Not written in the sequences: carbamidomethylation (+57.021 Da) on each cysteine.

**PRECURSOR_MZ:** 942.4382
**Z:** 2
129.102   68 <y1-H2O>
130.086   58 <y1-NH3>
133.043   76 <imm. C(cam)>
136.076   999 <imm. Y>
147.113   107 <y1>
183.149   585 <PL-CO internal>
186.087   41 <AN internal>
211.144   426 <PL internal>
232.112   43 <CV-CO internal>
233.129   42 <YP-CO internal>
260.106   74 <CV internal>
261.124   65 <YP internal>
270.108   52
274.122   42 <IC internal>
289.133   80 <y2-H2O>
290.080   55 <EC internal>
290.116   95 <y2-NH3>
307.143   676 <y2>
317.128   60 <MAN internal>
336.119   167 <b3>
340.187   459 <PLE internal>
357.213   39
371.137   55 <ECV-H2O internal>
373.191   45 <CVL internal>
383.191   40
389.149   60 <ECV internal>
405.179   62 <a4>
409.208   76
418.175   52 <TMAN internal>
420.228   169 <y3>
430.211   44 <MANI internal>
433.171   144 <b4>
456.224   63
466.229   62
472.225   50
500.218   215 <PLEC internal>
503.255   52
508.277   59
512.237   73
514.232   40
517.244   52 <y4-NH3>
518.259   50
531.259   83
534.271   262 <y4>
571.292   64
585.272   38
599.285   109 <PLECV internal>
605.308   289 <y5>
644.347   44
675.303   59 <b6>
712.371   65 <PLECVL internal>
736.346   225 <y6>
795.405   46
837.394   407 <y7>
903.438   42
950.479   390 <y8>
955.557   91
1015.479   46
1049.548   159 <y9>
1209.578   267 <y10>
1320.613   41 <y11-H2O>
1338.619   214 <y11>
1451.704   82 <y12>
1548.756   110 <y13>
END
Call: GDYPLECVLTMANICK
Conf.: 99%
Runners-up: none
Mods: only the fixed ones; Precursor error: -0.5 ppm; Explained intensity: 88%; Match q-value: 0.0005; From protein: Pyruvate kinase (LOC118281561, A0A2H1V6Z8); Residues: 373-388; Protein's organism: Spodoptera frugiperda

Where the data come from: Organisms in this study: Spodoptera frugiperda and Trichoplusia ni. Recorded for this sample: strain: Sf21; material: cells; extract: tryptic peptides, high pH reversed-phase prefractionated; method: MaxQuant Andromeda peak list, HCD FTMS. The proteins underwent trypsin digestion. The peak lists were processed by MaxQuant, which moves fragments of known charge to their 1+ m/z.